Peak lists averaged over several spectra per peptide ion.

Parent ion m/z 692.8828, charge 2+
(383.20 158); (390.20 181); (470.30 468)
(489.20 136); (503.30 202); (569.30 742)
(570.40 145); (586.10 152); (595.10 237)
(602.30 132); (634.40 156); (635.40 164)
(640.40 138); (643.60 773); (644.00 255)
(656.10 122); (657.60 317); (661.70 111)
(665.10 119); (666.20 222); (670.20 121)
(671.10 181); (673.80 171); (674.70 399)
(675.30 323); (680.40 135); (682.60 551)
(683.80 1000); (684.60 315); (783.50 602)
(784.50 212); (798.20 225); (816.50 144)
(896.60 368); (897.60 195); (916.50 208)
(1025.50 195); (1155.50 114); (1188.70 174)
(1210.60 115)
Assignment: VPYELTIVSAHR (prob. 0.99)
PTMs: none | Calculated mass: 1383.7510 Da | Matched intensity: 59%
Peak labels: 383.20 y3 | 470.30 y4 | 569.30 y5 | 682.60 y6 | 783.50 y7 | 896.60 y8 | 1025.50 y9 | 1188.70 y10 | 595.10 y10^2 | 643.60 y11^2 | 489.20 b4 | 602.30 b5 | 816.50 b7 | 1210.60 b11 | 634.40 y11-H2O^2 | 683.80 prec-H2O^2 | 570.40 y5 iso1 | 784.50 y7 iso1

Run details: The specimen is from Schizosaccharomyces pombe. The data were collected using CID fragmentation. Fragments were measured at unit resolution, so match them within 0.5 m/z.